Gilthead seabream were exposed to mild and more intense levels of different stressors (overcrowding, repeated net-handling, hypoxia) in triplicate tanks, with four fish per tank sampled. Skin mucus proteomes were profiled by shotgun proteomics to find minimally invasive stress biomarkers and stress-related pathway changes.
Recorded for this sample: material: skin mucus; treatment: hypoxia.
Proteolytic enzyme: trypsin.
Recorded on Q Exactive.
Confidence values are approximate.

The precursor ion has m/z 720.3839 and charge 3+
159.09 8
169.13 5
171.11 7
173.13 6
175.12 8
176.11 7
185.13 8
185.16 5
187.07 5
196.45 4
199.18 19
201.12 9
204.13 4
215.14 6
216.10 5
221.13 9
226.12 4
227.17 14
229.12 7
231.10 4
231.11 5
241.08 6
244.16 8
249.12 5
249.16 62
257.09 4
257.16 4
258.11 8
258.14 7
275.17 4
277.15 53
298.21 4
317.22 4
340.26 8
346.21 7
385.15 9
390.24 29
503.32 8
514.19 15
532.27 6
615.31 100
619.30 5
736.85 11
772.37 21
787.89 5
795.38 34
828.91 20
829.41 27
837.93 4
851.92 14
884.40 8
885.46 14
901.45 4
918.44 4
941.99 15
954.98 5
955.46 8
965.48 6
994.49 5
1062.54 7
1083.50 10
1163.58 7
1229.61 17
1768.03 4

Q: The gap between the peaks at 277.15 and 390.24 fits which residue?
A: The match is leucine or isoleucine (L/I): gap 113.09, residue mass 113.08.

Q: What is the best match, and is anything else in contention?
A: YLLLLAAGDPREEVSGEAQK (firm, 99%)

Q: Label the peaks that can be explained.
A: internal-LA 185.13, internal-GE 187.07, internal-LL-CO 199.18, internal-EV-CO 201.12, internal-LL 227.17, internal-EV 229.12, a2 249.16, y2-H2O 257.16, internal-GEA 258.11, y2-NH3 258.14, y2 275.17, b2 277.15, internal-LLA 298.21, internal-LLL 340.26, y3 346.21, b3 390.24, b4 503.32, y5 532.27, y11++ 615.31, y6 619.30, y14++ 736.85, y15++ 772.37, y16++ 828.91, y16++ isotope 829.41, y17++ 885.46, y18++ 941.99, y11 1229.61

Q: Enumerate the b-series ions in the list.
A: b2, b3 and b4.

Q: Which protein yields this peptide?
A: Ecm29 proteasome adaptor and scaffold (ECPAS, A0A671YEI5), residues 512 to 531.

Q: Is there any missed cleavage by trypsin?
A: Yes: after R11 (1 in all).

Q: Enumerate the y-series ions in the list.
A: y2, y3, y5, y6, y11, y14, y15, y16, y17 and y18.